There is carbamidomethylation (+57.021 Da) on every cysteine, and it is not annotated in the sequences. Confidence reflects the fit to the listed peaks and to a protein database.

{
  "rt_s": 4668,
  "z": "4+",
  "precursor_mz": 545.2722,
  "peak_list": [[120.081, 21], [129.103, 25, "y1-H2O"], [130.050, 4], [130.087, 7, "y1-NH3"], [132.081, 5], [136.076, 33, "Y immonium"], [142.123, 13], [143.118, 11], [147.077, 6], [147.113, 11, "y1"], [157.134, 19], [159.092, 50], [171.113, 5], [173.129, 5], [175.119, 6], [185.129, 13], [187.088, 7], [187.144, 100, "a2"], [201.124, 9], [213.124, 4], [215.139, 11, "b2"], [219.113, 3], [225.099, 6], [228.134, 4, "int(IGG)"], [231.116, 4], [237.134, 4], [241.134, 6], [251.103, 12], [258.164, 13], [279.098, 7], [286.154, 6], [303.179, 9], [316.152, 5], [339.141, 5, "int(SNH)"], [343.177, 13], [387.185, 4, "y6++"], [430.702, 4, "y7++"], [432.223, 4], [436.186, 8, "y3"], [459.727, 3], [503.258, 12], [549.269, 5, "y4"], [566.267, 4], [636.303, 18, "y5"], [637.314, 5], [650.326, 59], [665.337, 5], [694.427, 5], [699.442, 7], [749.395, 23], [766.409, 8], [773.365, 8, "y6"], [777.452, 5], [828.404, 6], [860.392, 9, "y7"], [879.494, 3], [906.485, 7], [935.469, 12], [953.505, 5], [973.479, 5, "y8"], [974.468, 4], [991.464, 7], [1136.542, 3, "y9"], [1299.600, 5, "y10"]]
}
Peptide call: TIGGLSNHVYYLSHSLCEK, confident, 99%
Chemical formula: C96H148N26O30S | Monoisotopic mass: 2177.0575 Da | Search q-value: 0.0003 | Residues whose order the peaks leave open: T1-I2, G3-V9, C17-E18

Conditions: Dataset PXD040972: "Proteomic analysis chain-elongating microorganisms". Sample conditions: organism: Clostridium kluyveri-dominated enrichment culture; material: cell pellet; medium: mineral medium. The protease used was trypsin. Measured on Q Exactive (HCD).